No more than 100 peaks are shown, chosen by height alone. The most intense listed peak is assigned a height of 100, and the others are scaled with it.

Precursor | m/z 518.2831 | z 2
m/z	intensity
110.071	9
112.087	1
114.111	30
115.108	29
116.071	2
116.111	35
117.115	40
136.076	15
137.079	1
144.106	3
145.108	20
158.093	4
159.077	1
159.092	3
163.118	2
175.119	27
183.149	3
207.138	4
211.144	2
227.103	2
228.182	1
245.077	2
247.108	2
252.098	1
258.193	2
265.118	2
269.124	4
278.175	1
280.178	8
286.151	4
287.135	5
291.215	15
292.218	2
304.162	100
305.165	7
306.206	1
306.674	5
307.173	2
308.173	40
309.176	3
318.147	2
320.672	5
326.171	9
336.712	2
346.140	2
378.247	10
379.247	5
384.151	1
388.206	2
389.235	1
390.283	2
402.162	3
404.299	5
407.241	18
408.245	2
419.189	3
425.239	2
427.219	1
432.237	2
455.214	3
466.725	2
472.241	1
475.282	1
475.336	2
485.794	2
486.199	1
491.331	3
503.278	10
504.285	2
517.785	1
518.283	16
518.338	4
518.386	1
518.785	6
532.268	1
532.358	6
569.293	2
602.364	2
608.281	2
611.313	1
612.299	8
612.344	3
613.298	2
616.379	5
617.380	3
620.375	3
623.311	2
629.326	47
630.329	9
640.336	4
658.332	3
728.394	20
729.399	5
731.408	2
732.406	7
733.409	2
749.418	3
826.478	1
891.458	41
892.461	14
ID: [+144.1021]-YVPLDER
How sure: firm, 99%
Modifications: an iTRAQ 4-plex tag on the N-terminus; Chemical formula: C44[13C]3H74N11[15N]O14; Precursor mass error: -0.2 ppm; Cleavages seen: 6 of 6; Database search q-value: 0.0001; Source protein: Long-chain fatty acid transport protein 1 (Slc27a1, Q60714); Order not shown by the fragments: none
Matched peaks:
304.162  y2
629.326  y5
308.173  b1
117.115  tag reporter
116.111  tag reporter
114.111  tag reporter
115.108  tag reporter
175.119  y1
145.108  cleaved tag
728.394  y6
407.241  b2
518.283  precursor++
136.076  Y immonium
630.329  y5 isotope
326.171  PLD internal
280.178  a1
612.299  y5-NH3
305.165  y2 isotope
732.406  b5
518.785  precursor++ isotope
287.135  y2-NH3
729.399  y6 isotope
286.151  y2-H2O
158.093  y1-NH3
183.149  PL-CO internal
455.214  PLDE internal
419.189  y3
309.176  b1 isotope
402.162  y3-NH3
613.298  y5-NH3 isotope
211.144  PL internal
245.077  DE internal
408.245  b2 isotope
425.239  VPLD internal
733.409  b5 isotope
532.268  y4
112.087  R-NH3 immonium
137.079  Y immonium isotope
389.235  b2-H2O
611.313  y5-H2O

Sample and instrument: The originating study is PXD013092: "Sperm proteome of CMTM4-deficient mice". Species of origin: Mus musculus. Experimental condition: material: sperm; itraq mix: Cmtm4 knockout and wild type. Enzyme: trypsin. Spectrometer: Q Exactive.